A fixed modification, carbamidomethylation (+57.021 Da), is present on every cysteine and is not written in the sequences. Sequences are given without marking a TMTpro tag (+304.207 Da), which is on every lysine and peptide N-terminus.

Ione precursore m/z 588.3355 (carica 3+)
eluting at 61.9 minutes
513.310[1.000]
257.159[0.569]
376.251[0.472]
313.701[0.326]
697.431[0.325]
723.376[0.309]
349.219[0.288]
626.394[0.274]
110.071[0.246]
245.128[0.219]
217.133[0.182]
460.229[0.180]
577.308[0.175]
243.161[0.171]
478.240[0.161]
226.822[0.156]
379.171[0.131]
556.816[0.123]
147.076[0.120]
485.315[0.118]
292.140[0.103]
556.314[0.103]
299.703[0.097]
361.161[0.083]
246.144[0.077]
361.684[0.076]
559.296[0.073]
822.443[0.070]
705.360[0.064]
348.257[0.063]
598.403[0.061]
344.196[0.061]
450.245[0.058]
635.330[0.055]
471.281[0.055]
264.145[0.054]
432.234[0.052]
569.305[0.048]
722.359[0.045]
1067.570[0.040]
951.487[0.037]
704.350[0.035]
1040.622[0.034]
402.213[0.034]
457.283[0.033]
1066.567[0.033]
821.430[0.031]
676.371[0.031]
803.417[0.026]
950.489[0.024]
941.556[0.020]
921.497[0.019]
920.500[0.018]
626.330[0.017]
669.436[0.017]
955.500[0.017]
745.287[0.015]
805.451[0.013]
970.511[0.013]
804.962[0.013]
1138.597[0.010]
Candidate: AHLAPFVPGHSVVQ
P(correct): 0.99
Mods: only the fixed ones; Formula: C76[13C]7H128N20[15N]2O20; Calculated mass: 1761.9851 Da; Explained intensity: 77%; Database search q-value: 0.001; Termini: one end was not made by the enzyme; Order not fixed by the main ion series: P5-F6, H10-V12
Fragment annotation:
513.31 → b2
257.16 → b2^2+
376.25 → b1
313.70 → b3^2+
697.43 → b4
723.38 → y7
349.22 → b4^2+
626.39 → b3
110.07 → immonium H
245.13 → internal-PF
217.13 → internal-PF-CO
577.31 → internal-PGHSVV
478.24 → internal-PGHSV
379.17 → internal-PGHS
147.08 → y1
485.32 → a2
292.14 → internal-PGH
246.14 → y2
822.44 → y8
348.26 → a1
598.40 → a3
344.20 → internal-PFV
635.33 → internal-PFVPGH
471.28 → b6^2+
569.31 → y5
1067.57 → y10 13C
1040.62 → b7
1066.57 → y10
941.56 → b6
626.33 → y6
669.44 → a4

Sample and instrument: Digested with trypsin. Instrument = Orbitrap Fusion Lumos.